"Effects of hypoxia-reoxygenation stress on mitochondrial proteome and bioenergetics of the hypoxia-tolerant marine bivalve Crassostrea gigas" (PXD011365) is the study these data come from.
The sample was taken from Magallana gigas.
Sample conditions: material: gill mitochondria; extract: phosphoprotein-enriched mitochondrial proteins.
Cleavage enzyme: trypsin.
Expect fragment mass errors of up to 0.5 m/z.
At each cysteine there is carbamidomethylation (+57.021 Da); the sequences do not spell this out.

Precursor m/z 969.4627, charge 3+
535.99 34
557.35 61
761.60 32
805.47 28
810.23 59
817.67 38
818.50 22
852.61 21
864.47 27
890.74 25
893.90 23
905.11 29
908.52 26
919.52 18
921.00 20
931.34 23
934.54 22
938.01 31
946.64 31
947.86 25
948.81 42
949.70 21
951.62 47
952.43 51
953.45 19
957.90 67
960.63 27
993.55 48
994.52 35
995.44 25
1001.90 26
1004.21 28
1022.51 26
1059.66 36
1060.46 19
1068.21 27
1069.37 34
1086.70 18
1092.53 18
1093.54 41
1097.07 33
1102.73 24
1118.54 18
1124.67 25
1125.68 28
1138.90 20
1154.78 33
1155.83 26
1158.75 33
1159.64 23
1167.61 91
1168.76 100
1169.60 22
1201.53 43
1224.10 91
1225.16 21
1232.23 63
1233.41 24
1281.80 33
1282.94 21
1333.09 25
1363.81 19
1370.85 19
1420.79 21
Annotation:
m/z 957.90: b18²⁺
m/z 1232.23: y22²⁺
m/z 993.55: y8
m/z 994.52: y8 M+1
m/z 1281.80: y23²⁺
m/z 946.64: y17²⁺
m/z 1004.21: y18²⁺
m/z 1068.21: y19²⁺
m/z 864.47: y7
m/z 1124.67: y20²⁺
m/z 1370.85: y11
m/z 1092.53: y9
m/z 1086.70: b10 or b20-H2O²⁺
Best hit: ENTVQSLQDAANHGADYVEFDVQLSR [90%]
PTMs: none
Explained intensity: 21%
Backbone bonds with an ion: 10 of 25
Observed mass: 2905.366 Da
Order not fixed by the main ion series: E1-T3, Q5-S6, A10-A15, D16-Y17, F20-R26